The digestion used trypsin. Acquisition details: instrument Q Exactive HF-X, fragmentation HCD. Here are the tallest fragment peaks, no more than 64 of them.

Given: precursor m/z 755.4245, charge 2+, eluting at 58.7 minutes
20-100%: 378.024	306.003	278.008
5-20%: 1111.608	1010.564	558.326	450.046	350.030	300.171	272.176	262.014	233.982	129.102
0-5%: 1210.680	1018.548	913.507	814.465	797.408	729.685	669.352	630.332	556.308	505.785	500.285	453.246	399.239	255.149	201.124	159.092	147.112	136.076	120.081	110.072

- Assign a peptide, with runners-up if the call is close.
  - WLVTPVQQPVTNK	99%

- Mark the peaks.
  - a2, 272.18
- b2, 300.17
- y9, 1010.56
- y5, 558.33
- y1-H2O, 129.10
- y10, 1111.61
- Imm-W, 159.09
- y11, 1210.68
- y1, 147.11
- b3, 399.24
- y9++, 505.79
- y6-NH3, 669.35
- y7-NH3, 797.41
- b4, 500.29
- y10++, 556.31
- y8, 913.51

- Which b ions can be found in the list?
  b2, b3 and b4.

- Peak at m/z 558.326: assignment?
  At m/z 558.326 the ion is y5, which denotes the last 5 residues (PVTNK), charge 1+.

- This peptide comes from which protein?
  Eomesodermin homolog (Eomes, O54839), residues 539 to 551.